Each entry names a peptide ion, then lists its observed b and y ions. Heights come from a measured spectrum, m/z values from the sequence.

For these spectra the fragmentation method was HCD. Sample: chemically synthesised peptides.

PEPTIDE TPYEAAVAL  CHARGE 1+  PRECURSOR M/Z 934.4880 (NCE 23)
362.17  3 [b3+] | 491.21  12 [b4+] | 562.25  21 [b5+] | 573.32  2 [y6+] | 633.29  62 [b6+] | 732.36  100 [b7+] | 736.39  1 [y7+] | 803.39  46 [b8+]

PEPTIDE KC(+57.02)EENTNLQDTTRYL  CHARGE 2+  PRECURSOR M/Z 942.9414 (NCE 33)
289.13  45 [b2+] | 295.17  9 [y2+] | 418.18  18 [b3+] | 451.27  17 [y3+] | 547.22  19 [b4+] | 552.31  24 [y4+] | 653.36  100 [y5+] | 661.26  12 [b5+] | 762.31  10 [b6+] | 768.39  58 [y6+]
795.86  13 [b13++] | 876.35  12 [b7+] | 877.39  11 [b14++] | 896.45  65 [y7+] | 989.44  9 [b8+] | 1009.53  38 [y8+] | 1117.49  3 [b9+] | 1123.57  37 [y9+] | 1224.62  33 [y10+] | 1232.52  9 [b10+]
1338.66  33 [y11+] | 1467.71  11 [y12+] | 1596.75  8 [y13+]

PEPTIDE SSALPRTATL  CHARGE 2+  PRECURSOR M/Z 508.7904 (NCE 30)
132.10  5 [y1+] | 175.07  8 [b2+] | 233.15  5 [y2+] | 246.11  24 [b3+] | 329.70  5 [y6++] | 359.19  5 [b4+] | 386.24  2 [y7++] | 561.34  2 [y5+] | 658.39  100 [y6+] | 713.39  3 [b7+]
771.47  14 [y7+] | 784.43  6 [b8+] | 842.51  20 [y8+] | 885.48  5 [b9+] | 929.54  1 [y9+]

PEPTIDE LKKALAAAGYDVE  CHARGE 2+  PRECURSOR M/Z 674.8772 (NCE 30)
148.06  37 [y1+] | 242.19  13 [b2+] | 247.13  41 [y2+] | 313.22  2 [b6++] | 362.16  4 [y3+] | 370.28  4 [b3+] | 384.26  6 [b8++] | 412.77  4 [b9++] | 441.32  9 [b4+] | 494.30  5 [b10++]
525.22  3 [y4+] | 551.82  100 [b11++] | 554.40  17 [b5+] | 582.24  3 [y5+] | 601.35  32 [b12++] | 618.34  3 [y12++] | 625.44  18 [b6+] | 653.28  5 [y6+] | 696.48  23 [b7+] | 724.31  4 [y7+]
767.51  26 [b8+] | 795.35  3 [y8+] | 824.54  12 [b9+] | 987.60  12 [b10+] | 1102.63  46 [b11+] | 1107.57  6 [y11+] | 1201.69  8 [b12+]

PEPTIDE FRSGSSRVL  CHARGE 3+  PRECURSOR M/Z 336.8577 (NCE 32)
132.10  19 [y1+] | 152.59  2 [b2++] | 196.11  4 [b3++] | 231.17  7 [y2+] | 268.13  2 [b5++] | 304.18  29 [b2+] | 387.27  29 [y3+] | 389.70  57 [b7++] | 391.21  11 [b3+] | 431.25  31 [y8++]
448.23  38 [b4+] | 474.30  100 [y4+] | 535.26  7 [b5+] | 561.34  33 [y5+] | 618.36  10 [y6+] | 622.29  10 [b6+] | 705.39  7 [y7+]

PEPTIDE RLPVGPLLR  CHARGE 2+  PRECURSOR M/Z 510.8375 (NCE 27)
175.12  100 [y1+] | 270.19  31 [b2+] | 288.20  3 [y2+] | 310.70  20 [b6++] | 367.24  12 [b7++] | 376.24  22 [y7++] | 423.78  8 [b8++] | 432.79  5 [y8++] | 466.31  14 [b4+] | 498.34  5 [y4+]
523.34  23 [b5+] | 555.36  13 [y5+] | 654.43  4 [y6+] | 733.47  50 [b7+] | 751.48  80 [y7+] | 846.56  68 [b8+] | 864.57  57 [y8+]

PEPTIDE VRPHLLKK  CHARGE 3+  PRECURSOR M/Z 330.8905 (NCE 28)
147.11  34 [y1+] | 245.65  56 [b4++] | 251.19  8 [y4++] | 256.18  18 [b2+] | 275.21  21 [y2+] | 302.19  22 [b5++] | 319.72  10 [y5++] | 358.73  8 [b6++] | 368.25  6 [y6++] | 388.29  28 [y3+]
446.30  10 [y7++] | 490.29  100 [b4+] | 501.38  17 [y4+] | 603.37  26 [b5+] | 716.46  22 [b6+]

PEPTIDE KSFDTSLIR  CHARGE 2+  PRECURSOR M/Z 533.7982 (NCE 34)
175.12  40 [y1+] | 216.13  11 [b2+] | 288.20  5 [y2+] | 363.20  4 [b3+] | 401.29  4 [y3+] | 478.23  10 [b4+] | 488.32  10 [y4+] | 589.37  56 [y5+] | 704.39  33 [y6+] | 779.39  4 [b7+]
851.46  46 [y7+] | 892.48  3 [b8+] | 938.49  100 [y8+]

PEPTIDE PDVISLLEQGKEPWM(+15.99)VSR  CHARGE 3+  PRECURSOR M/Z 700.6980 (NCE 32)
175.12  11 [y1+] | 213.09  100 [b2+] | 262.15  7 [y2+] | 312.16  77 [b3+] | 361.22  4 [y3+] | 396.20  6 [y6++] | 425.24  11 [b4+] | 508.25  4 [y4+] | 512.27  5 [b5+] | 553.28  5 [y9++]
617.31  5 [y10++] | 625.36  5 [b6+] | 655.35  1 [b12++] | 681.83  8 [y11++] | 694.33  3 [y5+] | 738.37  11 [y12++] | 791.39  41 [y6+] | 794.91  8 [y13++] | 838.43  33 [y14++] | 894.97  17 [y15++]
920.43  16 [y7+] | 944.50  10 [y16++] | 1002.02  11 [y17++] | 1048.52  4 [y8+] | 1105.55  14 [y9+] | 1233.60  7 [y10+] | 1362.65  5 [y11+] | 1475.73  2 [y12+]

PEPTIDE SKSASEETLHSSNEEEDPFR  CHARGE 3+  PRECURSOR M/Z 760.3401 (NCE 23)
216.13  40 [b2+] | 419.24  40 [y3+] | 930.89  60 [b17++] | 1032.44  100 [y18++]